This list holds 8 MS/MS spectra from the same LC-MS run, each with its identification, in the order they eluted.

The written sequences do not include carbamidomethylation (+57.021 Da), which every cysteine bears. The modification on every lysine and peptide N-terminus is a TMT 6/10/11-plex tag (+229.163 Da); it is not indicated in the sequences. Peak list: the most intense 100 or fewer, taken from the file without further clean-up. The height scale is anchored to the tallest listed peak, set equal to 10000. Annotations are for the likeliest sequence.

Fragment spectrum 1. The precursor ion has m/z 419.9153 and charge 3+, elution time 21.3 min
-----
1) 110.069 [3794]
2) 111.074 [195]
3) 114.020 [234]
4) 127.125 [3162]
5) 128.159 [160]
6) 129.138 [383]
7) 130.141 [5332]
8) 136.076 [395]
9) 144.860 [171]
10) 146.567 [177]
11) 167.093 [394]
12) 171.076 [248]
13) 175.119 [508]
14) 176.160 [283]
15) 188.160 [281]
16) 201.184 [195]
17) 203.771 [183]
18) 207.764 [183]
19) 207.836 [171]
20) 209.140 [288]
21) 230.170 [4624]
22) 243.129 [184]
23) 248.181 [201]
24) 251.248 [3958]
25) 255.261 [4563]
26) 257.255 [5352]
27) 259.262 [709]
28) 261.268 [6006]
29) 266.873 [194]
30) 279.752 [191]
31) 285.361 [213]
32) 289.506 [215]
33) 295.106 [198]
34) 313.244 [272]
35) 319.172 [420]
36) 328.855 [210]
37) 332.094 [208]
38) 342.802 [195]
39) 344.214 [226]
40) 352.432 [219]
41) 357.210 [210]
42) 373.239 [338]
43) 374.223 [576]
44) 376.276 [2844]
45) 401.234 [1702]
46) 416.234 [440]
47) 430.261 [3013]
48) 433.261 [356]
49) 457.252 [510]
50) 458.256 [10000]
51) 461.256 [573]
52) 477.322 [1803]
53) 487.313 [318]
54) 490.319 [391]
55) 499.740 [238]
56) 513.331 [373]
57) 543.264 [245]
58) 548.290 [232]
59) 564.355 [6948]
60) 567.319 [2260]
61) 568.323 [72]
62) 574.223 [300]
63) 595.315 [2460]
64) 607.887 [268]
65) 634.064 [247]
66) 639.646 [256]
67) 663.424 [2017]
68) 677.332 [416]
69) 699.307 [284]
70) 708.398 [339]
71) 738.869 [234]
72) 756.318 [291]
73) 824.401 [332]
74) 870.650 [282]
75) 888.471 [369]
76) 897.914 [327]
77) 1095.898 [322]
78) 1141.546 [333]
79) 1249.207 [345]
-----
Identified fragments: y1+ +K 376.276 | y2+ +T 477.322 | y3+ +S 564.355 | y4+ +V 663.424 | b2+ +GN 401.234 | b3+ +G 458.256 | b4+ +H 595.315 | a2+ 373.239 | a3+ 430.261 | a4+ 567.319 | imm(H) 110.069 | intact tag 230.170 | tag reporter 127.125 | tag reporter 129.138 | tag reporter 130.141 | a4+ isotope 568.323
Rank 1: GNGHVSTK 99%
Elemental formula: C48[13C]8H94N14[15N]2O16 | Calculated monoisotopic mass: 1256.7243 Da | Error: -0.2 ppm | Cleavages seen: 6 of 7 | Protein's organism: Mytilus galloprovincialis | Residues whose order the peaks leave open: G1-N2

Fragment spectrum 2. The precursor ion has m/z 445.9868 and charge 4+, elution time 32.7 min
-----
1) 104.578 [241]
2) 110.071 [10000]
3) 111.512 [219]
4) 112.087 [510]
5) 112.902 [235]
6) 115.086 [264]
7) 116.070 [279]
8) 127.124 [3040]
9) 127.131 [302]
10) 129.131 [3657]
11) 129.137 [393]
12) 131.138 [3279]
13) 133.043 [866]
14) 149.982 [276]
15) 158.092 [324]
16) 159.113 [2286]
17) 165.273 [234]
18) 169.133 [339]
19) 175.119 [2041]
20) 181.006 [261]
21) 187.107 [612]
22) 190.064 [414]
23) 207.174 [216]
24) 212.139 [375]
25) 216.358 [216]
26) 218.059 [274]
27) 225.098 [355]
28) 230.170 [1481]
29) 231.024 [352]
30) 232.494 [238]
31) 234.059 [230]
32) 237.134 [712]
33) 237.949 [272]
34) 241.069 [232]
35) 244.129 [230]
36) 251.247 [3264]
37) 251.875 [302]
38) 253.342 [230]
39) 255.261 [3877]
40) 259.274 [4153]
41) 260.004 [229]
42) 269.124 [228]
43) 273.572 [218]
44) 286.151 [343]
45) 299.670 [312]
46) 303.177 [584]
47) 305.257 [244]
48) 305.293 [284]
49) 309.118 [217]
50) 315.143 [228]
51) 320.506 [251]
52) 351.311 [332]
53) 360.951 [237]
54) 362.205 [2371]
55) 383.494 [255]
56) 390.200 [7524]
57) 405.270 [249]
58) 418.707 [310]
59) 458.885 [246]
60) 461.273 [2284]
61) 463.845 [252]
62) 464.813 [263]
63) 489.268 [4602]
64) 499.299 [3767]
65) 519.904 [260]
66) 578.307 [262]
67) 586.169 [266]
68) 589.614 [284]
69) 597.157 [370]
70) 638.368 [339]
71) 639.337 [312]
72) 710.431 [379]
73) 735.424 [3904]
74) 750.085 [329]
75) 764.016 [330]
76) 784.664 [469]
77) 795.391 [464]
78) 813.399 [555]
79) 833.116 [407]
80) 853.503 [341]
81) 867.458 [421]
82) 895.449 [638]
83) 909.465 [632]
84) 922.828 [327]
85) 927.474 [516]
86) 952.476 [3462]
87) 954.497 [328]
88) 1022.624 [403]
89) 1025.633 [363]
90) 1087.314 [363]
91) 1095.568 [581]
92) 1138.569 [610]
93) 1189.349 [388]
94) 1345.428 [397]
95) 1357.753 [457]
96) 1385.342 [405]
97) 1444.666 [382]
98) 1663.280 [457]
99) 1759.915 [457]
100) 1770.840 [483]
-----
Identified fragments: y1+ +R 175.119 | y2+ +Q 303.177 | y4+ +PV 499.299 | y10++ 578.307 | b1+ +C 390.200 | b2+ +V 489.268 | y1-NH3+ 158.092 | y2-NH3+ 286.151 | y5-NH3+ 638.368 | y6-NH3+ 735.424 | y7-NH3+ 895.449 | y8-NH3+ 952.476 | y10-NH3+ 1138.569 | b12-NH3++ 795.391 | a1+ 362.205 | a2+ 461.273 | int(SV-CO) 159.113 | int(SV) 187.107 | int(GC-CO) 190.064 | int(GC) 218.059 | int(HS) 225.098 | int(VH) 237.134 | int(SVG) 244.129 | imm(H) 110.071 | imm(R-NH3) 112.087 | imm(C(cam)) 133.043 | intact tag 230.170 | tag reporter 127.124 | tag reporter 127.131 | tag reporter 129.131 | tag reporter 129.137 | tag reporter 131.138
Rank 1: CVHSVGCPRPVQR 99%
Elemental formula: C71[13C]4H126N25[15N]O20S2 | Calculated monoisotopic mass: 1779.9188 Da | Error: -0.4 ppm | Cleavages seen: 6 of 12 | Protein's organism: Mytilus galloprovincialis | Residues whose order the peaks leave open: S4-R9, P10-V11

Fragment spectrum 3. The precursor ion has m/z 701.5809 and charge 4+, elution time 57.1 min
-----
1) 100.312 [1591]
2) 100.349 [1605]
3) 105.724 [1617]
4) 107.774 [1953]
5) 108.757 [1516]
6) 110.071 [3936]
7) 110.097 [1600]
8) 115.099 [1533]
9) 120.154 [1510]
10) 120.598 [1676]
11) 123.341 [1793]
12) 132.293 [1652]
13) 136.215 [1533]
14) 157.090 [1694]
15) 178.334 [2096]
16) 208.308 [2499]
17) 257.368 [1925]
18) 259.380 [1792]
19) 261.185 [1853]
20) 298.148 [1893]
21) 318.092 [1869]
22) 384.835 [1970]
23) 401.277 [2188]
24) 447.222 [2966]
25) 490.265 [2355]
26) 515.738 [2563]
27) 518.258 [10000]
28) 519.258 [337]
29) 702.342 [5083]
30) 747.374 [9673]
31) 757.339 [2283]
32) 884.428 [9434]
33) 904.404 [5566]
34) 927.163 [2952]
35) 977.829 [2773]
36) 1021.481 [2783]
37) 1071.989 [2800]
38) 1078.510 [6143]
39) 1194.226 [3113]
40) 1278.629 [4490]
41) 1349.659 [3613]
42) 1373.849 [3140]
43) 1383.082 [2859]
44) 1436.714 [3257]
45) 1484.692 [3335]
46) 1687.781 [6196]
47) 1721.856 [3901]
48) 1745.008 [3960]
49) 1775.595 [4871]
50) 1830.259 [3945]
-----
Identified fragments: y7+ 747.374 | y8+ +H 884.428 | y9+ +H 1021.481 | y10+ +G 1078.510 | y12+ +SL 1278.629 | y13+ +A 1349.659 | b2+ +GC 447.222 | b3+ +A 518.258 | b7+ 904.404 | a3+ 490.265 | imm(H) 110.071 | b3+ isotope 519.258
Rank 1: GCAPSSDTGTQYASLGHHGNTNVSR 90%
Elemental formula: C111[13C]4H180N37[15N]O42S | Calculated monoisotopic mass: 2802.2943 Da | Error: +0.1 ppm | Cleavages seen: 9 of 24 | Residues whose order the peaks leave open: G1-C2, P4-D7, T8-Y12, S14-L15, G19-R25

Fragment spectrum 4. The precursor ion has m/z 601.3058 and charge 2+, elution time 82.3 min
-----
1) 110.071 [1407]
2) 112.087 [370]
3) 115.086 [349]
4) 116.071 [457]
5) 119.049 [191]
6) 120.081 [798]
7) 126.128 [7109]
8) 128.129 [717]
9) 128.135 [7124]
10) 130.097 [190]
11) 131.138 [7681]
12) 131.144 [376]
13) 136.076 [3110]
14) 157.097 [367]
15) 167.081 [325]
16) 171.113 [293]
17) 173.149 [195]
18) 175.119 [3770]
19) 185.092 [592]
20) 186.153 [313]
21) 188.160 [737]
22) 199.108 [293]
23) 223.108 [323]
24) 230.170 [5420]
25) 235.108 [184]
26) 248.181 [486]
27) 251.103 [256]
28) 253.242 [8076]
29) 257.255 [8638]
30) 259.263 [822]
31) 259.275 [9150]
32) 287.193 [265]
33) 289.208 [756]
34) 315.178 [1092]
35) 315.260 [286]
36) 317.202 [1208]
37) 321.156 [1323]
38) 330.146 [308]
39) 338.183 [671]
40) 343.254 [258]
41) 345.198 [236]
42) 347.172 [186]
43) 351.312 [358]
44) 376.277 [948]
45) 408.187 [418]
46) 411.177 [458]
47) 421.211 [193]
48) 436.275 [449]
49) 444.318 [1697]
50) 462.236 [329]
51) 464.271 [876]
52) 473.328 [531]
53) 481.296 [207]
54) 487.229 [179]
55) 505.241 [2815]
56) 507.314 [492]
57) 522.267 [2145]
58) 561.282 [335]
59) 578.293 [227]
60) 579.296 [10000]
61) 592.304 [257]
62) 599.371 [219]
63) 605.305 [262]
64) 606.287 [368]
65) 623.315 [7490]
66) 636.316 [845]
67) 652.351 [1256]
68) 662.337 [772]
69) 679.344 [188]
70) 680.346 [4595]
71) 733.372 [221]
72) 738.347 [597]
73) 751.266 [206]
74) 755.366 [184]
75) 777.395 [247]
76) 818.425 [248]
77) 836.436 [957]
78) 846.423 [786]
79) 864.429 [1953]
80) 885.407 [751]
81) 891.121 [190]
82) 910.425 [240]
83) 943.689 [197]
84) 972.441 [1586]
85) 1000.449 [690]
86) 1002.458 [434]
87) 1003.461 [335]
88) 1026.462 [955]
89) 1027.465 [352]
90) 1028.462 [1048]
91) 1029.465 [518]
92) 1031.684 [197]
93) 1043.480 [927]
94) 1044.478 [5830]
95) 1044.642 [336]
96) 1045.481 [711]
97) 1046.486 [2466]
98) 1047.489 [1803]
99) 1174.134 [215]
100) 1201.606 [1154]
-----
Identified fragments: y1+ +R 175.119 | y2+ +Y 338.183 | y4+ +PS 522.267 | y5+ +T 623.315 | y6+ +D 738.347 | y7+ +F 885.407 | b1+ +S 317.202 | b2+ +F 464.271 | b3+ +D 579.296 | b4+ +T 680.346 | b5+ +P 777.395 | b6+ +S 864.429 | y2-NH3+ 321.156 | y3-NH3+ 408.187 | y4-NH3+ 505.241 | y5-H2O+ 605.305 | y5-NH3+ 606.287 | b3-H2O+ 561.282 | b4-H2O+ 662.337 | b6-H2O+ 846.423 | a1+ 289.208 | a2+ 436.275 | a4+ 652.351 | a6+ 836.436 | precursor-H2O++ 592.304 | precursor+ 1201.606 | int(PS-CO) 157.097 | int(PS-H2O) 167.081 | int(TP-CO) 171.113 | int(PS) 185.092 | int(TP) 199.108 | int(SY-CO) 223.108 | int(SY) 251.103 | imm(R-NH3) 112.087 | imm(F) 120.081 | imm(Y) 136.076 | intact tag 230.170 | tag reporter 126.128 | tag reporter 128.129 | tag reporter 128.135 | tag reporter 131.138 | tag reporter 131.144
Rank 1: SFDTPSYR 99%
Elemental formula: C51[13C]4H81N12[15N]O17 | Calculated monoisotopic mass: 1200.5978 Da | Error: -0.6 ppm | Cleavages seen: 7 of 7 | Protein's organism: Mytilus galloprovincialis | Residues whose order the peaks leave open: none

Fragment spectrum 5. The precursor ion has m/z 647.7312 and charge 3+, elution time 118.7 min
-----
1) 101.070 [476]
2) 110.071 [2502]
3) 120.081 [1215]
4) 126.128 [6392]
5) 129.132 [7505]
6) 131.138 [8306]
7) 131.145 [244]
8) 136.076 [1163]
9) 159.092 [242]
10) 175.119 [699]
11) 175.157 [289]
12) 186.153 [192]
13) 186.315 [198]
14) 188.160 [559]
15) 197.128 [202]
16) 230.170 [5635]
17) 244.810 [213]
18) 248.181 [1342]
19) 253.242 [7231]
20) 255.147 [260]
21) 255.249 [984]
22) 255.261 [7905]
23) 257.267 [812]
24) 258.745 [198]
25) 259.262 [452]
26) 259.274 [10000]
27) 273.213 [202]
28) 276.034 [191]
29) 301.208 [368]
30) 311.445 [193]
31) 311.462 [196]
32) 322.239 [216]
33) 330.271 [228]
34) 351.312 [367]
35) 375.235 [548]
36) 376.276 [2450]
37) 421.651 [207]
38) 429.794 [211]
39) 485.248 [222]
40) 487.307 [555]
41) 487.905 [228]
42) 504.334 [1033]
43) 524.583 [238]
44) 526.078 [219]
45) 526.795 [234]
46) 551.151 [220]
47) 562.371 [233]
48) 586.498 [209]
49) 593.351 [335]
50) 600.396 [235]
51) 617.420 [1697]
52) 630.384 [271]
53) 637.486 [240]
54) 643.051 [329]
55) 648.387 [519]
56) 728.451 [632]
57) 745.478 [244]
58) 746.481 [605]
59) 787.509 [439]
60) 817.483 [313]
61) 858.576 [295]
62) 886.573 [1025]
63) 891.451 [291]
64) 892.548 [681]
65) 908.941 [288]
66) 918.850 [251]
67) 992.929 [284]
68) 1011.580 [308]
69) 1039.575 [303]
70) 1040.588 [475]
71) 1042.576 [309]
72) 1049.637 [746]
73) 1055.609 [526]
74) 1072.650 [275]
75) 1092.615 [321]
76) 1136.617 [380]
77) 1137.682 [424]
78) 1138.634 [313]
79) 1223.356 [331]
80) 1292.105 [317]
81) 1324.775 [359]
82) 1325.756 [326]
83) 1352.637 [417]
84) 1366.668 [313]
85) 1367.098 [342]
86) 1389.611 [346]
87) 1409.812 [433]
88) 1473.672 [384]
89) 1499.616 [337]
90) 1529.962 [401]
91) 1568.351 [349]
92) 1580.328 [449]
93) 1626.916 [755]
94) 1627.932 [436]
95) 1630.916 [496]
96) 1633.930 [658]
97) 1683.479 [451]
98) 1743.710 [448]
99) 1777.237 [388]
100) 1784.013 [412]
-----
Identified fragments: y1+ +K 376.276 | y2+ +Q 504.334 | y3+ +L 617.420 | y4+ +Q 745.478 | y5+ +F 892.548 | y6+ +Y 1055.609 | b1+ +A 301.208 | b3+ +KE 787.509 | b4+ +V 886.573 | b5+ +Y 1049.637 | b7+ +FQ 1324.775 | y2-NH3+ 487.307 | y3-NH3+ 600.396 | y4-NH3+ 728.451 | a1+ 273.213 | a4+ 858.576 | imm(Q) 101.070 | imm(F) 120.081 | imm(Y) 136.076 | intact tag 230.170 | tag reporter 126.128 | tag reporter 129.132 | tag reporter 131.138 | tag reporter 131.145
Rank 1: AKEVYFQLQK 99%
Elemental formula: C83[13C]12H152N17[15N]3O22 | Calculated monoisotopic mass: 1940.1704 Da | Error: +0.7 ppm | Cleavages seen: 8 of 9 | Protein's organism: Mytilus galloprovincialis | Residues whose order the peaks leave open: K2-E3

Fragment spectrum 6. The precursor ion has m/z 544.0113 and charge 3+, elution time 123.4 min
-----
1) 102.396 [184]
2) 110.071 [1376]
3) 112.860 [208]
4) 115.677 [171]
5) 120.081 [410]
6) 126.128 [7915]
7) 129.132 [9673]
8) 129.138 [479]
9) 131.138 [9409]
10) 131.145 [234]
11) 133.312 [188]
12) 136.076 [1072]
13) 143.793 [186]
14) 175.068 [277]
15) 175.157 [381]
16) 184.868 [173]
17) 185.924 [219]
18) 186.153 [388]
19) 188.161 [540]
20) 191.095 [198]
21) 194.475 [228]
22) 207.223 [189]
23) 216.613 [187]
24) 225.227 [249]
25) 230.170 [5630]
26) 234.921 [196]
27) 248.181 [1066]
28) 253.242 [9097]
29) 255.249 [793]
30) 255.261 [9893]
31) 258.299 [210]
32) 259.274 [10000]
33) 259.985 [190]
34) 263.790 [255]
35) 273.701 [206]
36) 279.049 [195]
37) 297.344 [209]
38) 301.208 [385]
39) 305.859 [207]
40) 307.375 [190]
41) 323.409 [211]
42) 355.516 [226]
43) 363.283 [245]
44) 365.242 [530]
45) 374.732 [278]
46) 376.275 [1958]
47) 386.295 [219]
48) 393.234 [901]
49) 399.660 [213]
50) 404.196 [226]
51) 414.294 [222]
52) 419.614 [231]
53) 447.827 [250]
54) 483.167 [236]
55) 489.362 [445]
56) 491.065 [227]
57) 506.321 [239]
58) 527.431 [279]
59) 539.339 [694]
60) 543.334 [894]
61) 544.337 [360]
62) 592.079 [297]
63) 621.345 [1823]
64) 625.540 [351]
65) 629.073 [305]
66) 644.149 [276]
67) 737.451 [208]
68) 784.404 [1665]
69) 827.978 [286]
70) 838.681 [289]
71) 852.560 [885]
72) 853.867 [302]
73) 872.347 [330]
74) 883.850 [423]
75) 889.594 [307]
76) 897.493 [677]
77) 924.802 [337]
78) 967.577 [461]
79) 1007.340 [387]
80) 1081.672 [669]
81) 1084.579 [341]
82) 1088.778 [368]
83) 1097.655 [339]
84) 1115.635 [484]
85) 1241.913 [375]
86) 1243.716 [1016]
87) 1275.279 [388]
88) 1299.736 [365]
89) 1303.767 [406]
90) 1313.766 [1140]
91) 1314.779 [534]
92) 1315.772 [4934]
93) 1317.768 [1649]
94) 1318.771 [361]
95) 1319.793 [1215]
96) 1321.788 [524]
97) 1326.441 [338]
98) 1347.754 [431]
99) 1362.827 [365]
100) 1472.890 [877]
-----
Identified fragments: y1+ +K 376.275 | b1+ +Y 393.234 | b2+ +L 506.321 | b3+ +D 621.345 | b4+ +Y 784.404 | b5+ +L 897.493 | a1+ 365.242 | imm(Y) 136.076 | intact tag 230.170 | tag reporter 126.128 | tag reporter 129.132 | tag reporter 129.138 | tag reporter 131.138 | tag reporter 131.145
Rank 1: YLDYLKK 90%
Elemental formula: C70[13C]12H131N12[15N]3O18 | Calculated monoisotopic mass: 1629.0110 Da | Error: +0.6 ppm | Cleavages seen: 6 of 6 | Protein's organism: Mytilus galloprovincialis | Residues whose order the peaks leave open: none

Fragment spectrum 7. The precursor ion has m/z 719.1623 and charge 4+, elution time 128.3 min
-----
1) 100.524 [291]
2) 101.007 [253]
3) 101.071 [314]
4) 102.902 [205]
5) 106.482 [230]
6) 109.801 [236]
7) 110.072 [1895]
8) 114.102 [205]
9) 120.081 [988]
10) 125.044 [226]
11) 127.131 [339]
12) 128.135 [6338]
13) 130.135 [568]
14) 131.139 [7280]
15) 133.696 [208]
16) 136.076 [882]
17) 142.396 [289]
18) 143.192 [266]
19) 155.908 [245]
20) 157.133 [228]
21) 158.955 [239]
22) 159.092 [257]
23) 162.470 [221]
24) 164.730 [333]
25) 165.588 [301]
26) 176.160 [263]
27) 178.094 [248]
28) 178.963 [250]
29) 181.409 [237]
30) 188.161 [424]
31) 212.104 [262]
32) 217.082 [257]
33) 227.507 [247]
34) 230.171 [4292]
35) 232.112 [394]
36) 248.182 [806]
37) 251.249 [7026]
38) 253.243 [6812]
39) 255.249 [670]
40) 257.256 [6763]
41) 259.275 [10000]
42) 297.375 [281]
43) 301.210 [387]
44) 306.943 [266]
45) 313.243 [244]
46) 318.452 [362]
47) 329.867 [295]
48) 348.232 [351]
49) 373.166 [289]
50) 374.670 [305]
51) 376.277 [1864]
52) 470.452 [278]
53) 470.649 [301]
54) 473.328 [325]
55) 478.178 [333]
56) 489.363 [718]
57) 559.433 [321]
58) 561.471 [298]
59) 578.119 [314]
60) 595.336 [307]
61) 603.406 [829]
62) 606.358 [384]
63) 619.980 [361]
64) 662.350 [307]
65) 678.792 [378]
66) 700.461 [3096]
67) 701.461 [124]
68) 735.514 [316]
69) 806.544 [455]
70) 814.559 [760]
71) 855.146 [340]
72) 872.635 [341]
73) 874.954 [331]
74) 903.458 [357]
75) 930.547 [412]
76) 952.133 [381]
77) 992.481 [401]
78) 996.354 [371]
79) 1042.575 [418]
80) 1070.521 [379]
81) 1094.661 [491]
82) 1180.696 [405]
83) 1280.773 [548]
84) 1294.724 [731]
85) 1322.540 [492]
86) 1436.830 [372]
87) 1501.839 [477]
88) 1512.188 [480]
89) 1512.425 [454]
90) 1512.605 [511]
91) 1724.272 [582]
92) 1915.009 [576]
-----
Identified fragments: y1+ +K 376.277 | y2+ +L 489.363 | y3+ +N 603.406 | y4+ +P 700.461 | y6+ +ET 930.547 | b3+ +KVQ 814.559 | b7+ 1294.724 | y7-NH3+ 1042.575 | a1+ 559.433 | imm(Q) 101.071 | imm(F) 120.081 | imm(Y) 136.076 | intact tag 230.171 | tag reporter 127.131 | tag reporter 128.135 | tag reporter 130.135 | tag reporter 131.139 | y4+ isotope 701.461
Rank 1: KVQSMFDKYEETPNLK 90%
Elemental formula: C119[13C]16H217N25[15N]4O36S | Calculated monoisotopic mass: 2872.6180 Da | Error: +0.7 ppm | Cleavages seen: 7 of 15 | Protein's organism: Mytilus galloprovincialis | Residues whose order the peaks leave open: K1-Q3, S4-D7, K8-E10, E11-T12

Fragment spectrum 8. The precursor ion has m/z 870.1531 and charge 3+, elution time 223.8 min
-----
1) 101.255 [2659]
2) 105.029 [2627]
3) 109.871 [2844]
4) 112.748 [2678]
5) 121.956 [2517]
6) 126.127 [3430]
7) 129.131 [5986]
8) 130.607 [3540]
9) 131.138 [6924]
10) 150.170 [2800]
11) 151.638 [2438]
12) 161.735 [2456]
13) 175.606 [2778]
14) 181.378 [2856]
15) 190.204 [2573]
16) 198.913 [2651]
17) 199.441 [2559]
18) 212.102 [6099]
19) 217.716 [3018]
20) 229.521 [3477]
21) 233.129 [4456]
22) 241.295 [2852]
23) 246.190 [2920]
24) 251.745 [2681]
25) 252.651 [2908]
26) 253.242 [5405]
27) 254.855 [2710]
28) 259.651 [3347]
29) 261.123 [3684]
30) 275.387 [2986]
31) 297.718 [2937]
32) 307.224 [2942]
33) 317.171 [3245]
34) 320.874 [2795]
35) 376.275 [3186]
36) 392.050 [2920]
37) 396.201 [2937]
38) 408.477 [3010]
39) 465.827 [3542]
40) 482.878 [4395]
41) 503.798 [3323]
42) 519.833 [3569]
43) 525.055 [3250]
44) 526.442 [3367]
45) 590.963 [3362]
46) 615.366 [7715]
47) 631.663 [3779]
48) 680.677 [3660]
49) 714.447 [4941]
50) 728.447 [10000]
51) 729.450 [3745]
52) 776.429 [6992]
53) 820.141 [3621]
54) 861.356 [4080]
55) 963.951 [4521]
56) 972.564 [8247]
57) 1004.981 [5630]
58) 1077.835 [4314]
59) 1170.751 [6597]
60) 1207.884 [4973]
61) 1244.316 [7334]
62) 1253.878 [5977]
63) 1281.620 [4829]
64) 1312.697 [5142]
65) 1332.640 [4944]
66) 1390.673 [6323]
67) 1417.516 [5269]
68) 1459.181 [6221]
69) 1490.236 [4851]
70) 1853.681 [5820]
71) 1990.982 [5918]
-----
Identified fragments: y1+ +K 376.275 | y5+ 776.429 | y9+ 1312.697 | b4+ 615.366 | b5+ +L 728.447 | b7+ +PF 972.564 | tag reporter 126.127 | tag reporter 129.131 | tag reporter 131.138 | b5+ isotope 729.450
Rank 1: NTLGLPFPNLPYYIDGDIK 90%
Elemental formula: C118[13C]8H192N24[15N]2O33 | Calculated monoisotopic mass: 2607.4354 Da | Error: +0.8 ppm | Cleavages seen: 6 of 18 | Protein's organism: Mytilus galloprovincialis | Residues whose order the peaks leave open: N1-G4, P6-F7, P8-L10, P11-I14, D15-I18

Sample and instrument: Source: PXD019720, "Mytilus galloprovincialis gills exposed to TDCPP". The biological source of the sample is Mytilus galloprovincialis. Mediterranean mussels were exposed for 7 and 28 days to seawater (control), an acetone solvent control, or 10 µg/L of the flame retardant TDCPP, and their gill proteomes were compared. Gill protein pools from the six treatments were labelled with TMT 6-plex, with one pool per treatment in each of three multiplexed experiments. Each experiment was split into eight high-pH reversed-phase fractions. Sample conditions: run type: fraction series; material: gills; mixed conditions: control, solvent control (acetone) and TDCPP 10 µg/L at 7 and 28 days; extract: high pH reversed-phase peptide fraction; fraction: fraction 7. The peptides result from digestion with trypsin. Data were collected on LTQ Orbitrap Elite.